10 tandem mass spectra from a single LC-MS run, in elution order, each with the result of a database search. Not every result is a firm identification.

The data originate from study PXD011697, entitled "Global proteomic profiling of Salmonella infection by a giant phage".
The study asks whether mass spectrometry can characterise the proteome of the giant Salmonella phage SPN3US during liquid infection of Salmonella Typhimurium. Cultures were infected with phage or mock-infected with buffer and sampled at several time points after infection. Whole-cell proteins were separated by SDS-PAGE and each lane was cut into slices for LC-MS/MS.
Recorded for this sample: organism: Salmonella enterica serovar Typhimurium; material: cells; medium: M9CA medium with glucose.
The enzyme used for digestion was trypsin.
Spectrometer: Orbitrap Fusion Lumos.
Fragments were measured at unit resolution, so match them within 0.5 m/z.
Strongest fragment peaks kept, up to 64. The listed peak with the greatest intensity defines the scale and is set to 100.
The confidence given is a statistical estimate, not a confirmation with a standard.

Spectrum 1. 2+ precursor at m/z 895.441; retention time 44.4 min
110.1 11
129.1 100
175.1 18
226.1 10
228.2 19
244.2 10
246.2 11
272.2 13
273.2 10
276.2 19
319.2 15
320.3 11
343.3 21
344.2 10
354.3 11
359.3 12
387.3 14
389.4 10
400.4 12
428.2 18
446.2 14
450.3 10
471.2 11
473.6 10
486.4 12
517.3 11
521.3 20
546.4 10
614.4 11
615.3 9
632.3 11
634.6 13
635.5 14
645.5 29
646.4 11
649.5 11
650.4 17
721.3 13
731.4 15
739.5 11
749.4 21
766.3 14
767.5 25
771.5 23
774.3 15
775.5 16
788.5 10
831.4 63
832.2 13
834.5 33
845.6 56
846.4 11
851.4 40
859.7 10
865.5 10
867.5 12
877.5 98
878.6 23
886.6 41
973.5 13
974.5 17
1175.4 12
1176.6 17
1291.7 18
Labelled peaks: 175.1 is y1 +R, 276.2 is y2 +T, 389.4 is y3 +L, 517.3 is y4 +Q, 645.5 is y5 +Q, 774.3 is y6 +E, 845.6 is y7 +A, 973.5 is y8 +Q, 1175.4 is y10 +SD, 228.2 is b2 +VK, 343.3 is b3 +D, 400.4 is b4 +G, 614.4 is b6 +VD, 471.2 is a5, 646.4 is y5 isotope, 846.4 is y7 isotope
Ranked matches:
1) VKDGVDSDQAEQQLTR as its M+1 isotope - probable

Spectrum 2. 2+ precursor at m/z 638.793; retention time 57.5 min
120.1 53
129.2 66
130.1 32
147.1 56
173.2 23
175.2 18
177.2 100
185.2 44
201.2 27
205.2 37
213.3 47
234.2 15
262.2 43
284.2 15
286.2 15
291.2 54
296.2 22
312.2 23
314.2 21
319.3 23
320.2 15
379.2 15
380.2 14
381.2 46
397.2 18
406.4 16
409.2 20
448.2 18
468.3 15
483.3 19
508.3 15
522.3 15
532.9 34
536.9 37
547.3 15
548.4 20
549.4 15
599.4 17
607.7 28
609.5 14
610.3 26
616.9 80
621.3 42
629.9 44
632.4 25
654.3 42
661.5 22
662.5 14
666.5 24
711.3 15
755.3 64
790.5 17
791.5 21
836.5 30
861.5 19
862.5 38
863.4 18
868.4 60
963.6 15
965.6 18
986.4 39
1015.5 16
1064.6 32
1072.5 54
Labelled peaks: 147.1 is y1 +K, 291.2 is y3 +GS, 654.3 is y6 +PE[Cation:Na]D, 755.3 is y7 +T, 868.4 is y8 +I, 1015.5 is y9 +F, 508.3 is y9^2+, 1072.5 is y10 +G, 536.9 is y10^2+, 610.3 is y11^2+ +F, 205.2 is b2 +GF, 262.2 is b3 +G, 409.2 is b4 +F, 522.3 is b5 +I, 986.4 is b9, 129.2 is y1-H2O, 177.2 is a2, 381.2 is a4, 234.2 is y2 or a3, 629.9 is prec-H2O^2+, 120.1 is immonium F
Ranked matches:
1) GFGFITPEDGSK, carrying a sodium ion in place of a proton (+21.982 Da) at an undetermined site - probable

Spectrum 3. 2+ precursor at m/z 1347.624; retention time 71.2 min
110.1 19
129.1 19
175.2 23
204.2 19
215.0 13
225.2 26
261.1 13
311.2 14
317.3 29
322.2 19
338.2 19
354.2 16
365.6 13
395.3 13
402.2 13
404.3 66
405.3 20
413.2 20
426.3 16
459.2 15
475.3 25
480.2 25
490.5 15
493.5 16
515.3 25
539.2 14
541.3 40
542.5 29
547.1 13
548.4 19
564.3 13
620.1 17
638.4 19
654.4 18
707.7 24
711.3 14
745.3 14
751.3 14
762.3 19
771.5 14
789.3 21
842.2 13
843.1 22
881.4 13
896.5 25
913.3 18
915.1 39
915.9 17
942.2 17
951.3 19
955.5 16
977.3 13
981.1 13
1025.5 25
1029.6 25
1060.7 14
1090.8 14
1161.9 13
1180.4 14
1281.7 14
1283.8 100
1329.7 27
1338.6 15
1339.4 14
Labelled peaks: 204.2 is y2 +GK, 317.3 is y3 +L, 404.3 is y4 +S, 541.3 is y5 +H, 654.4 is y6 +L, 913.3 is y8 +QM, 459.2 is b4, 129.1 is y1-H2O, 896.5 is y8-NH3, 225.2 is b2-H2O, 354.2 is b3-H2O, 789.3 is b7-H2O, 215.0 is a2, 110.1 is immonium H, 405.3 is y4 isotope
Ranked matches:
1) ELESGQYSN[Deamidated]GDKHAFDQMLHSLGK as its M+2 isotope - favoured
2) ELESGQYSNGDKHAFDQMLHSLGK as its M+3 isotope - outside chance
A deamidated peptide is hard to tell from a heavier isotope of the unmodified one.

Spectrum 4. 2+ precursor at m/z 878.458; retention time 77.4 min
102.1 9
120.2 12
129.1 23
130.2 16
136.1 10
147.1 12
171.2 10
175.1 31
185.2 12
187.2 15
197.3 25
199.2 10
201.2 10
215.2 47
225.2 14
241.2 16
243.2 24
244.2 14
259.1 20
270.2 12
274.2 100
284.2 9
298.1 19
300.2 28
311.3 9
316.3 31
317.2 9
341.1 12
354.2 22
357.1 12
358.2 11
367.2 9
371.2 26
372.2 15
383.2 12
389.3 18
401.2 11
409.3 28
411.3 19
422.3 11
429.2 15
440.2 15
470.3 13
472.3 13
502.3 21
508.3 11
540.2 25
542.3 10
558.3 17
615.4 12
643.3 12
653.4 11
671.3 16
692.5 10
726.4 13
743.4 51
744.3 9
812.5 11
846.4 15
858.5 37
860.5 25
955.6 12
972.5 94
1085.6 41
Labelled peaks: 175.1 is y1 +R, 274.2 is y2 +V, 389.3 is y3 +D, 502.3 is y4 +L, 615.4 is y5 +I, 743.4 is y6 +Q, 858.5 is y7 +N[Deamidated], 972.5 is y8 +N, 1085.6 is y9 +I, 243.2 is b2 +EI, 558.3 is b5 +EEG, 671.3 is b6 +L, 371.2 is y3-H2O, 354.2 is b3-H2O, 540.2 is b5-H2O, 653.4 is b6-H2O, 102.1 is a1, 215.2 is a2, 643.3 is a6, 744.3 is y6 isotope
Ranked matches:
1) EIEEGLINN[Deamidated]QILDVR - probable
2) EIEEGLINNQ[Deamidated]ILDVR - outside chance
Localization is not certain.

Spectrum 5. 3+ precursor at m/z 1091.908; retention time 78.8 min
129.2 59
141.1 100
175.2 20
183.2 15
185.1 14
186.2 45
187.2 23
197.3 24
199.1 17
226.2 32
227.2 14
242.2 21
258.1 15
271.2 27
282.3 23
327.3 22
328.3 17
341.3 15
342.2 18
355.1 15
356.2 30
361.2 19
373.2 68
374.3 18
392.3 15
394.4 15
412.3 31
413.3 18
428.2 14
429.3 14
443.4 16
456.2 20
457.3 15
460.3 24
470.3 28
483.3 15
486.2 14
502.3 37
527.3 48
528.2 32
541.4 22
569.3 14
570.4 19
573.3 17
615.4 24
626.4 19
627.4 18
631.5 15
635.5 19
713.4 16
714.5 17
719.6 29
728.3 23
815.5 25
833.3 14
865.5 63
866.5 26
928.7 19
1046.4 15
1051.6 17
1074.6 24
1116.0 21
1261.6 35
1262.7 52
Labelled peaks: 175.2 is y1 +R, 373.2 is y3 +PT, 502.3 is y4 +E, 615.4 is y5 +L, 728.3 is y6 +L, 865.5 is y7 +H, 1051.6 is y9 +AD, 1261.6 is y11 +PL, 631.5 is y11^2+, 412.3 is b3 +K[Carbamidomethyl]II, 527.3 is b4 +D, 626.4 is b5 +V, 713.4 is b6 +S, 258.1 is y2-H2O, 356.2 is y3-NH3, 394.4 is b3-H2O, 271.2 is a2, 374.3 is y3 isotope, 866.5 is y7 isotope
Ranked matches:
1) K[Carbamidomethyl]IIDVSGC[Carbamidomethyl]DPQTTLLEGKPLADHLLEPTR - uncertain
2) [Carbamidomethyl]-KIIDVSGC[Carbamidomethyl]DPQTTLLEGKPLADHLLEPTR - outside chance
3) KIIDVSGC[Carbamidomethyl]DPQTTLLEGK[Carbamidomethyl]PLADHLLEPTR - outside chance
Localization is not certain.

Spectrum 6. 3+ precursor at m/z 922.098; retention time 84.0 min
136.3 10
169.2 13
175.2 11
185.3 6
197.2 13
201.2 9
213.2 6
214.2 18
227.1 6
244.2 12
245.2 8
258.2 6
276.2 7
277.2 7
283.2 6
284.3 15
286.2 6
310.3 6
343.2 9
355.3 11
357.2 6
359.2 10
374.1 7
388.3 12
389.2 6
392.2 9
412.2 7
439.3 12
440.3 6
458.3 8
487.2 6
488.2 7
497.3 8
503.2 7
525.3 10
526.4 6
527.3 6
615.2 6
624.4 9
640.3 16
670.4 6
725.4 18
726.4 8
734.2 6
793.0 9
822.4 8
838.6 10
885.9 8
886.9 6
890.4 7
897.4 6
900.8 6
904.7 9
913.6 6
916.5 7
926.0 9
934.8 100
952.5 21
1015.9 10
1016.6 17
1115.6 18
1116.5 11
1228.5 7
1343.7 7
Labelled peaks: 175.2 is y1 +R, 276.2 is y2 +T, 439.3 is y3 +Y, 624.4 is y4 +K[Carbamidomethyl], 725.4 is y5 +T, 838.6 is y6 +L, 952.5 is y7 +N, 1115.6 is y8 +Y, 1228.5 is y9 +I, 615.2 is y9^2+, 1343.7 is y10 +D, 793.0 is y13^2+ +AGI, 885.9 is y15^2+ +GE, 934.8 is y16^2+ +P, 1015.9 is y17^2+ +Y, 214.2 is b2 +VN, 343.2 is b3 +E, 458.3 is b4 +D, 734.2 is b6 +EM[Oxidation], 897.4 is b7 +Y, 258.2 is y2-H2O, 197.2 is b2-NH3, 136.3 is immonium Y, 726.4 is y5 isotope, 1116.5 is y8 isotope
Ranked matches:
1) VNEDEM[Oxidation]YPGEAGIDIYNLTK[Carbamidomethyl]YTR - favoured

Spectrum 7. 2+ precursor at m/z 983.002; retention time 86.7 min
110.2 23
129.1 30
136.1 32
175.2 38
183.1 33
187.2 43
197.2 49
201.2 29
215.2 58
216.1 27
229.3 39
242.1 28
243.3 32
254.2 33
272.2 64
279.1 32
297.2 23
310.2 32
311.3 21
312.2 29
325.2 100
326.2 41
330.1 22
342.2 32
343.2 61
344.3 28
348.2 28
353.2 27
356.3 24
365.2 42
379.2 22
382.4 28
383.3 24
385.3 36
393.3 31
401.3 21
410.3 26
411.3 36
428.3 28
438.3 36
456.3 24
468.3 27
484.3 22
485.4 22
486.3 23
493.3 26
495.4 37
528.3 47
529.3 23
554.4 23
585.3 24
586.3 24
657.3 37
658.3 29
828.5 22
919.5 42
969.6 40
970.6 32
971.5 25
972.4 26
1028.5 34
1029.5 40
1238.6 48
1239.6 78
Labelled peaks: 365.2 is y2 +W[Dioxidation]K, 528.3 is y3 +Y, 657.3 is y4 +E, 1028.5 is y9, 1238.6 is y11 +PL, 242.1 is b3 +AGL, 343.2 is b4 +T, 456.3 is b5 +L, 348.2 is y2-NH3, 325.2 is b4-H2O, 438.3 is b5-H2O, 495.4 is b6-H2O, 428.3 is a5, 485.4 is a6, 129.1 is b2 or y1-H2O, 136.1 is immonium Y
Ranked matches:
1) AGLTLGVDPLGGSGIEYW[Dioxidation]K - probable

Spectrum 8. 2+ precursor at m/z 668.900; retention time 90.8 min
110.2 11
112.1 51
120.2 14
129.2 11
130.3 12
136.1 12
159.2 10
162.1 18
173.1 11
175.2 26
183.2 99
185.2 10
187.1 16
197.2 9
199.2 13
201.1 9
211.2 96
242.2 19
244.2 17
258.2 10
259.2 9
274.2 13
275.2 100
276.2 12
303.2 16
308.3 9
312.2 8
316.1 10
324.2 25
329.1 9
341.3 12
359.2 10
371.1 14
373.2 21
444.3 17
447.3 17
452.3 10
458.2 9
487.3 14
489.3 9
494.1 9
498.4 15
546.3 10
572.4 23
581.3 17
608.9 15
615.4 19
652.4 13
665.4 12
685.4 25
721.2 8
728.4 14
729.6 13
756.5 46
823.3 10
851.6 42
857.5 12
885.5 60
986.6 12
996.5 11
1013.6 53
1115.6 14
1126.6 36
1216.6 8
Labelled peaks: 175.2 is y1 +R, 274.2 is y2 +V, 373.2 is y3 +V, 444.3 is y4 +A, 572.4 is y5 +Q, 685.4 is y6 +L, 756.5 is y7 +A, 885.5 is y8 +E, 1013.6 is y9 +Q, 1126.6 is y10 +L, 211.2 is b2 +[Delta:H(2)C(2)]-AL, 324.2 is b3 +L, 452.3 is b4 +Q, 581.3 is b5 +E, 652.4 is b6 +A, 996.5 is y9-NH3, 183.2 is a2
Ranked matches:
1) [Delta:H(2)C(2)]-ALLQEALQAVVR - probable

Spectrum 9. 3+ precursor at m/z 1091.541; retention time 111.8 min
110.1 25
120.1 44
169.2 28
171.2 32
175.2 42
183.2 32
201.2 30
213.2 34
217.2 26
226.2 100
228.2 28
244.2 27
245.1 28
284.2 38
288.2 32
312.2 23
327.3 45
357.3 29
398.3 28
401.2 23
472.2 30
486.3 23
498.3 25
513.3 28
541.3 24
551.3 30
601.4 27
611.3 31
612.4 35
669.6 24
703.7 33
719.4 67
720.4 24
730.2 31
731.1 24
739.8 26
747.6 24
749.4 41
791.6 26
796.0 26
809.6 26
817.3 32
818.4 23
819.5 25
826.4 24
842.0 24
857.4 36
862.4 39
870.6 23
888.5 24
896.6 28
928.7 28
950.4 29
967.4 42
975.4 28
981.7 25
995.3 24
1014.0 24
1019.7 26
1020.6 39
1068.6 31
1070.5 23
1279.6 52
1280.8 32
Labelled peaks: 175.2 is y1 +R, 749.4 is y6, 896.6 is y7 +F, 967.4 is y8 +A, 1068.6 is y9 +T, 791.6 is y14^2+, 612.4 is y16^3+ +DH, 1020.6 is y28^3+, 312.2 is b3 +VDP, 541.3 is b5 +QT, 826.4 is b8 +GEV, 398.3 is y3-H2O, 950.4 is y8-NH3, 284.2 is a3, 513.3 is a5, 110.1 is immonium H, 120.1 is immonium F
Ranked matches:
1) VDPQTGEVVDQGTLDHLTGQ[Deamidated]LTAFGEFIQR - uncertain
2) VDPQTGEVVDQGTLDHLTGQLTAFGEFIQR as its M+1 isotope - outside chance
3) VDPQTGEVVDQ[Deamidated]GTLDHLTGQLTAFGEFIQR - outside chance

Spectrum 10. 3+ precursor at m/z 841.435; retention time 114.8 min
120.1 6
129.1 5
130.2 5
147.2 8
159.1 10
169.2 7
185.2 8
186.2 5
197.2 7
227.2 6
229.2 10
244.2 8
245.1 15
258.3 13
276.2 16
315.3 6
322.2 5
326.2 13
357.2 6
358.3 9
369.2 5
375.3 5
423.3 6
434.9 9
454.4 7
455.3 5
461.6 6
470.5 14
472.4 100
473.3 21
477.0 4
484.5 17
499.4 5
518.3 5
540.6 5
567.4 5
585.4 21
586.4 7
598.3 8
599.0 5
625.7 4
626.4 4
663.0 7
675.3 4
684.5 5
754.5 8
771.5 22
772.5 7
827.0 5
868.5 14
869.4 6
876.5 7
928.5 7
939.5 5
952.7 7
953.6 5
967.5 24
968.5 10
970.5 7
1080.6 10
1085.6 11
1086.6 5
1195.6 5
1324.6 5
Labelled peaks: 147.2 is y1 +K, 276.2 is y2 +E, 375.3 is y3 +V, 472.4 is y4 +P, 585.4 is y5 +L, 771.5 is y6 +W, 970.5 is y8 +QA, 1085.6 is y9 +D, 185.2 is b2 +AI, 322.2 is b3 +H, 423.3 is b4 +T, 754.5 is b6 +LW[Dioxidation], 868.5 is b7 +N, 434.9 is b7^2+, 967.5 is b8 +V, 484.5 is b8^2+, 1080.6 is b9 +L, 1195.6 is b10 +D, 598.3 is b10^2+, 1324.6 is b11 +E, 663.0 is b11^2+, 129.1 is y1-H2O, 258.3 is y2-H2O, 357.2 is y3-H2O, 358.3 is y3-NH3, 454.4 is y4-H2O, 567.4 is y5-H2O, 518.3 is b5-H2O, 159.1 is immonium W, 473.3 is y4 isotope, 586.4 is y5 isotope, 772.5 is y6 isotope, 869.4 is b7 isotope, 968.5 is b8 isotope, 1086.6 is y9 isotope
Ranked matches:
1) AIHTLW[Dioxidation]NVLDELDQAWLPVEK - probable